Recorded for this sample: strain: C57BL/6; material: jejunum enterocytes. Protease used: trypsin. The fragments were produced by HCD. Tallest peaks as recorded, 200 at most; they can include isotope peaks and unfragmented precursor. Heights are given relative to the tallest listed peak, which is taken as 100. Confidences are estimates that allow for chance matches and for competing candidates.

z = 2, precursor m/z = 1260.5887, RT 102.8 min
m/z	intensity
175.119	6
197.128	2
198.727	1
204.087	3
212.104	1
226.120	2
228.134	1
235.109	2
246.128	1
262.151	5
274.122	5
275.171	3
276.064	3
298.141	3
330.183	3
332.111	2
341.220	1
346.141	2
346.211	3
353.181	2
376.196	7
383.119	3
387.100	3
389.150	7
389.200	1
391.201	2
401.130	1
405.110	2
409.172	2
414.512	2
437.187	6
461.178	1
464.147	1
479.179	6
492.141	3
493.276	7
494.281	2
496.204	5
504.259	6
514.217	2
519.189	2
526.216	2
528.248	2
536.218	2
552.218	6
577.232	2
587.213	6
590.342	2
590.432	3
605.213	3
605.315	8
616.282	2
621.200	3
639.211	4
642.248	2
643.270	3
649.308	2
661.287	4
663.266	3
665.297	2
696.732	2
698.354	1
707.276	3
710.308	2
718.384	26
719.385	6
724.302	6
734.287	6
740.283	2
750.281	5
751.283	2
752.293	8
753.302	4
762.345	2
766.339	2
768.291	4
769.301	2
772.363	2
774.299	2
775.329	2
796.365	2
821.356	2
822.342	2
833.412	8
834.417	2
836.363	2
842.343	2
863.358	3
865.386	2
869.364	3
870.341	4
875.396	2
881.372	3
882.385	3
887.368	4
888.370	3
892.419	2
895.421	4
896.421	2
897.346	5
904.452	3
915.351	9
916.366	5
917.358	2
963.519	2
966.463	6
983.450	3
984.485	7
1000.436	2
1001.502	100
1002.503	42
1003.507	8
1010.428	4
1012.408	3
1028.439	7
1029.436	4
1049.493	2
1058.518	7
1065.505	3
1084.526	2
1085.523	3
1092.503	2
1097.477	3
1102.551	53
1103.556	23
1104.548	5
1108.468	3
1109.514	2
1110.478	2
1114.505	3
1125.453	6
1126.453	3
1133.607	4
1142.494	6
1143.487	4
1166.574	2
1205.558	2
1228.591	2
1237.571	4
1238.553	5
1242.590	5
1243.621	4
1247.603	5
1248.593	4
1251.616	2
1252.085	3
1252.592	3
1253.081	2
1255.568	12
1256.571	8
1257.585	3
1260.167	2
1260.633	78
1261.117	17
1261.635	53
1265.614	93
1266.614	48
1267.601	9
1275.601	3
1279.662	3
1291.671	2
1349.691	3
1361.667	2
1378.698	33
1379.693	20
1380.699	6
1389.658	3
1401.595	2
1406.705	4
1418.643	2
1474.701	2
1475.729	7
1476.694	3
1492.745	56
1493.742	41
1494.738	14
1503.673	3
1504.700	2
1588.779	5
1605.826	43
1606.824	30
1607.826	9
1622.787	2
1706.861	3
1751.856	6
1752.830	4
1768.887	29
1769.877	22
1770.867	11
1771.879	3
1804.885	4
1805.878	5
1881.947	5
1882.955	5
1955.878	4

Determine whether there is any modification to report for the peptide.
Yes, the peptide is modified: carbamidomethylation on C5.

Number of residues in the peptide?
Residue count: 21.

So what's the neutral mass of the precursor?
The value is 2519.163 Da, the product of (m/z − 1.00728) and 2.

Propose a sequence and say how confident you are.
FSEDC(cam)LYLNIYTPADLTQNSR, 99%

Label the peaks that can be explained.
175.119 [y1]; 228.134 [internal LN]; 235.109 [b2]; 246.128 [internal C(cam)L-CO]; 262.151 [y2]; 274.122 [internal C(cam)L]; 276.064 [internal DC(cam)]; 332.111 [internal SED]; 341.220 [internal LNI]; 346.141 [b3-H2O]; 376.196 [y3]; 387.100 [internal EDC(cam)-H2O]; 389.150 [internal DC(cam)L]; 391.201 [internal YLN]; 405.110 [internal EDC(cam)]; 437.187 [internal C(cam)LY]; 479.179 [b4]; 492.141 [internal SEDC(cam)]; 621.200 [b5-H2O]; 639.211 [b5]; 718.384 [y6]; 719.385 [y6 M+1]; 724.302 [a6]; 734.287 [b6-H2O]; 752.293 [b6]; 753.302 [b6 M+1]; 833.412 [y7]; 834.417 [y7 M+1]; 887.368 [a7]; 888.370 [a7 M+1]; 897.346 [b7-H2O]; 904.452 [y8]; 915.351 [b7]; 984.485 [y9-NH3]; 1001.502 [y9]; 1002.503 [y9 M+1]; 1003.507 [y9 M+2]; 1010.428 [b8-H2O]; 1028.439 [b8]; 1029.436 [b8 M+1]; 1085.523 [y10-NH3]; 1102.551 [y10]; 1103.556 [y10 M+1]; 1125.453 [b9-NH3]; 1126.453 [b9-NH3 M+1]; 1142.494 [b9]; 1143.487 [b9 M+1]; 1238.553 [b10-NH3]; 1247.603 [y11-H2O]; 1252.085 [prec-NH3++]; 1252.592 [prec-NH3++ M+1]; 1255.568 [b10]; 1256.571 [b10 M+1]; 1265.614 [y11]; 1266.614 [y11 M+1]; 1361.667 [y12-NH3]; 1378.698 [y12]; 1379.693 [y12 M+1]; 1380.699 [y12 M+2]; 1401.595 [b11-NH3]; 1418.643 [b11]; 1492.745 [y13]; 1493.742 [y13 M+1]; 1494.738 [y13 M+2]; 1605.826 [y14]; 1606.824 [y14 M+1]; 1607.826 [y14 M+2]; 1751.856 [y15-NH3]; 1768.887 [y15]; 1769.877 [y15 M+1]; 1770.867 [y15 M+2]; 1771.879 [y15 M+3]

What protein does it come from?
Liver carboxylesterase 1 (Ces1, Q8VCC2), residues 112 to 132.